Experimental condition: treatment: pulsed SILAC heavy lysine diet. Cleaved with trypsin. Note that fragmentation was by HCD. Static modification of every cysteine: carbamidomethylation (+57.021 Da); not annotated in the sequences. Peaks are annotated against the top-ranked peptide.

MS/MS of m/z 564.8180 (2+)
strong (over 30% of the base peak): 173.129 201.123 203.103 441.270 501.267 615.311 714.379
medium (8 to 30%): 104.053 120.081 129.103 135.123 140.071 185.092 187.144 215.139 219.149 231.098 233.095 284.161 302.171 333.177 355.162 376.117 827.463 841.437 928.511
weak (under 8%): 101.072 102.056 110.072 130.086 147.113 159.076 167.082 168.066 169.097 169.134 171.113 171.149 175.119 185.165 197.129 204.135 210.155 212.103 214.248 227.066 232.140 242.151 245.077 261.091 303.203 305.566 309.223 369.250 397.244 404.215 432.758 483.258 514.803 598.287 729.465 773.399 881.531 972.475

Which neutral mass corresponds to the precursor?
1127.621 Da, found by subtracting 1.00728 from the m/z and multiplying the difference by 2.

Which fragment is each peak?
y1: 147.11
y3: 333.18
y4: 404.22
y5: 501.27
y6: 615.31
y7: 714.38
y8: 827.46
y9: 928.51
b2: 201.12
b3: 302.17
y1-H2O: 129.10
y1-NH3: 130.09
y5-H2O: 483.26
y6-NH3: 598.29
b3-H2O: 284.16
b4-H2O: 397.24
a2: 173.13
int(PA): 169.10
int(LT-CO): 187.14
int(LT-H2O): 197.13
int(NP): 212.10
int(LT): 215.14
int(PAGE): 355.16
imm(E): 102.06

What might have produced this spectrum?
SLTLVNPAGEK [confident]

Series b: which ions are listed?
b2 and b3.

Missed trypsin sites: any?
Missed sites: 0.

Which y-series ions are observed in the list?
y1, y3, y4, y5, y6, y7, y8 and y9.